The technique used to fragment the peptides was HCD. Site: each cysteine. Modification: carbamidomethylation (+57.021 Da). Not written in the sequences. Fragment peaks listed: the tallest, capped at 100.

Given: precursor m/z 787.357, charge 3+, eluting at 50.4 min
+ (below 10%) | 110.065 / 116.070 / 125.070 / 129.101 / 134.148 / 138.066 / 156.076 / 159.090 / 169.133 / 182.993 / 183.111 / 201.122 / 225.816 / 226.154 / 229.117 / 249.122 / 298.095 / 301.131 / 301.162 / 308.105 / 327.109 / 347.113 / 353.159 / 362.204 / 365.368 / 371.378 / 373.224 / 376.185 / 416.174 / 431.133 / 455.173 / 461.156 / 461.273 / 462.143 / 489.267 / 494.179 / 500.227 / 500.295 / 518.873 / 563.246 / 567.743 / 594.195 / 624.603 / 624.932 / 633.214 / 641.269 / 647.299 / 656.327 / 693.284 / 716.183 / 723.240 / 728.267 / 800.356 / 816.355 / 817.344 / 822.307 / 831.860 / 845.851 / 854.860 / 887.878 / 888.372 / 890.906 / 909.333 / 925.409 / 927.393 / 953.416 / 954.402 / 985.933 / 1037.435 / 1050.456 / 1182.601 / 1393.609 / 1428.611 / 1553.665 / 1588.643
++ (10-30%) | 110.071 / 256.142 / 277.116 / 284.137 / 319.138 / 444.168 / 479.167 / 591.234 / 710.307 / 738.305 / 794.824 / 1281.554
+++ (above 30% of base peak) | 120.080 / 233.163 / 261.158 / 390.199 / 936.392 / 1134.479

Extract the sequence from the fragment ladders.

The neutral mass of the precursor (m/z 787.357, 3+) is 2359.049 Da.

Take water plus a proton (19.018) as the start and read the y series from the C-terminus:
y2 319.138: +300.120 = a gap that fits H + Y, or N + W (order open)
y3 479.167: +160.029 = C(+57.02)
y4 594.195: +115.028 = D
y5 723.240: +129.045 = E
y6 822.307: +99.067 = V
y7 909.333: +87.026 = S
y8 1037.435: +128.102 = K
y9 1134.479: +97.044 = P
y10 1281.554: +147.075 = F
y11 1428.611: +147.057 = F
y12 1588.643: +160.032 = C(+57.02)
MH+ - last y ion: 771.41 = residues not identified by this step

b ladder as read from the N-terminus, with a proton (1.007) as the base:
b2 261.158: +260.151 = a gap that fits F + L/I (order open)
b3 390.199: +129.041 = E
b4 489.267: +99.068 = V

b 489.267 plus y 1588.643 differs from the neutral mass plus two protons by 283.15 = residues not identified by this step

Putting the steps together: (260.151 Da)EV(283.15 Da)CFFPKSVEDC(300.120 Da). This is not a full sequence.

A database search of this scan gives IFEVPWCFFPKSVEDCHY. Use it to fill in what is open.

- IF: calculated 260.152, observed 260.151
- PW: calculated 283.132, observed 283.15
- HY: calculated 300.122, observed 300.120
Total: 2359.044 Da calculated, 2359.049 Da from the precursor.

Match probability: 99%
Ion assignments: 110.071 is imm H; 120.080 is imm F; 159.090 is imm W; 201.122 is int. EV-CO; 226.154 is int. PK; 229.117 is int. EV; 233.163 is a(2); 249.122 is int. FE-CO; 256.142 is int. PW-CO; 261.158 is b(2); 277.116 is int. FE; 284.137 is int. PW; 298.095 is int. CH; 308.105 is int. CF; 319.138 is y(2); 347.113 is int. WC; 362.204 is a(3); 376.185 is int. FEV; 390.199 is b(3); 444.168 is int. PWC; 455.173 is y(7)++; 461.156 is y(3)-H2O; 461.273 is a(4); 479.167 is y(3); 489.267 is b(4); 494.179 is int. WCF; 567.743 is y(9)++; 591.234 is int. PWCF; 594.195 is y(4); 641.269 is y(10)++; 723.240 is y(5); 738.305 is int. PWCFF; 794.824 is y(12)++; 822.307 is y(6); 887.878 is y(13)++; 909.333 is y(7); 927.393 is y(14)-H2O++; 936.392 is y(14)++; 985.933 is y(15)++; 1037.435 is y(8); 1050.456 is y(16)++; 1134.479 is y(9); 1281.554 is y(10); 1428.611 is y(11); 1588.643 is y(12)